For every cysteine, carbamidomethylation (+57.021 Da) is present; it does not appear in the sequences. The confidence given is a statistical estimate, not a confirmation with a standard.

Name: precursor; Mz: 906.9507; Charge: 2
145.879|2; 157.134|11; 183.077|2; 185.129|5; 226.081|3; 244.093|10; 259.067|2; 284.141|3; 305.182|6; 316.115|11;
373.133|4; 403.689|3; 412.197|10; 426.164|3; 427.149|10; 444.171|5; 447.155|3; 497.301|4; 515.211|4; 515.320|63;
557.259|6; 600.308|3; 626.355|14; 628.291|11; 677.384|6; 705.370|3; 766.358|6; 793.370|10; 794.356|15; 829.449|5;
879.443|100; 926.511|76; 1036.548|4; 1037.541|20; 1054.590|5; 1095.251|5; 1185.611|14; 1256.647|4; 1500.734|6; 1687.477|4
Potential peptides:
- AIQDEAMQPWQPLGTK: almost certain
Modified residues: none
Precursor error: -0.4 ppm
Intensity explained: 57%
Bonds covered: 6 of 15
Protein: Galactosylceramide sulfotransferase (GAL3ST1, Q99999)
Location: 356-371
Protein's organism: Homo sapiens
Neutral mass: 1811.887 Da
Residues whose order the peaks leave open: A1-I2, Q3-E5, M7-Q8, P9-Q11, P12-L13, G14-K16
Peak assignments:
y3: 305.182
y5: 515.320
y8: 926.511
y10: 1185.611
y11: 1256.647
b2: 185.129
b5: 557.259
b6: 628.291
y6-17: 626.355
y9-17: 1037.541
a2: 157.134
internal QD: 244.093
internal PW: 284.141
internal DEA: 316.115
internal QDE: 373.133
internal QPW: 412.197
internal QDEA: 444.171
internal DEAM: 447.155

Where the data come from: The analysed material came from Homo sapiens. Note that fragmentation was by HCD.